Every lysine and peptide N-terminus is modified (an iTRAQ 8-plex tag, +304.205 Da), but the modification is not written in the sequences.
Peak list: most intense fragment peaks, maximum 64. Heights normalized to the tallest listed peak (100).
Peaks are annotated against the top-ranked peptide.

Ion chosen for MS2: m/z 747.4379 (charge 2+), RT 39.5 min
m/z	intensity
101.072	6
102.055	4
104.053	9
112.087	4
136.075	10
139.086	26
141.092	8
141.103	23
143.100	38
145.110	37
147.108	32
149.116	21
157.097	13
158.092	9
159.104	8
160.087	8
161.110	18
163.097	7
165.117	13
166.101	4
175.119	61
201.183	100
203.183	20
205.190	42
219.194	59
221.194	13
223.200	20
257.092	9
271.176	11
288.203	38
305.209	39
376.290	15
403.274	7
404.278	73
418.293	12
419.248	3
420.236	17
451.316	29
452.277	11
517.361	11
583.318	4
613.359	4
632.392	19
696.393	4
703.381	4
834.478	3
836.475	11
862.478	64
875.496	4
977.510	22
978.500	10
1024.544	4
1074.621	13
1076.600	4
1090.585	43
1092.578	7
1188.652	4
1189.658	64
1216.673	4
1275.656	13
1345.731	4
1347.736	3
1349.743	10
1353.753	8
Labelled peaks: b1 at 404.278, y7 at 862.478, b8-NH3 at 1189.658, y1 at 175.119, y9 at 1090.585, y2 at 288.203, y8 at 977.510, b3 at 632.392, a1 at 376.290, y2-NH3 at 271.176, b2 at 517.361, b5 at 836.475, y1-NH3 at 158.092, imm. Q at 101.072, imm. R-NH3 at 112.087, b8-H2O at 1188.652, imm. E at 102.055
Top candidate: VIDGFLQELR
How sure: 0.99
Monoisotopic mass: 1492.8556 Da
Mass error: +3.8 ppm
Intensity explained: 38%
Bond coverage: 6 of 9
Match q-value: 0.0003
Species: Acanthochromis polyacanthus
Stretches of unproven order: G4-F5, L6-E8

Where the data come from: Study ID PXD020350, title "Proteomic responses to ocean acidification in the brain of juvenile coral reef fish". The specimen is from Acanthochromis polyacanthus. Sample conditions: material: whole brain; time: juvenile, 5 weeks old; extract: protein, tryptic peptides, SCX fractionated; mixed channels: control and elevated CO2 (short-term, long-term, inter-generational) for sensitive and tolerant parental phenotypes. Digestion: trypsin. These spectra were measured on Q Exactive HF.